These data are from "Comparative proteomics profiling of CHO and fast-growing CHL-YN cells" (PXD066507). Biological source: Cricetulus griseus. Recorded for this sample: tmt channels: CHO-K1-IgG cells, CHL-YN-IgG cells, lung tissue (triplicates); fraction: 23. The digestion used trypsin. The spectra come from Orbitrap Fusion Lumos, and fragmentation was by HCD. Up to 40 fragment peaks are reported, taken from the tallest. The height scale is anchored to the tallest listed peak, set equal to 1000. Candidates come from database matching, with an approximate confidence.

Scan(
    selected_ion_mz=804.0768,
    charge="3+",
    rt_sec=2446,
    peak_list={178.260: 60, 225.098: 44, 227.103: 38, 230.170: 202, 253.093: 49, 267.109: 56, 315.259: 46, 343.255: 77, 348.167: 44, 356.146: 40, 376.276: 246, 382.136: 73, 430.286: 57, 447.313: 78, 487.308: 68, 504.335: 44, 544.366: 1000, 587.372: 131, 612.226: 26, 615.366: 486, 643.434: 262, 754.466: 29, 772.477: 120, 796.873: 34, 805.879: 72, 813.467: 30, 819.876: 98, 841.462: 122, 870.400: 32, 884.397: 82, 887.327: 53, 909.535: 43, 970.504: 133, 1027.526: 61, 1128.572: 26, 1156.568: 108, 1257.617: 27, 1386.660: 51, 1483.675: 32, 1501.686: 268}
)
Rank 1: (tmt)-LSGQPEEGETEDHEVPAK(tmt), firm
Theoretical neutral mass: 2409.2065 Da
Precursor mass error: +0.8 ppm
Matched intensity: 92%
Bonds covered: 16 of 17
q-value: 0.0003
Protein: Cell growth-regulating nucleolar protein (Lyar, G3GWE6)
Taxon: Cricetulus griseus
Precursor neutral mass: 2409.209 Da
Residues whose order the peaks leave open: P5-E6
Labelled peaks:
y1+	376.276
y2+	447.313
y3+	544.366
y4+	643.434
y5+	772.477
y6+	909.535
b1+	343.255
b2+	430.286
b3+	487.308
b4+	615.366
b6+	841.462
b7+	970.504
b8+	1027.526
b9+	1156.568
b10+	1257.617
b11+	1386.660
b12+	1501.686
b13++	819.876
b14++	884.397
y5-H2O+	754.466
b12-H2O+	1483.675
a1+	315.259
a4+	587.372
a6+	813.467
a9+	1128.572
int DH-CO	225.098
int PE	227.103
int DH	253.093
int HE	267.109
int PEE	356.146
int EDH	382.136
whole tag	230.170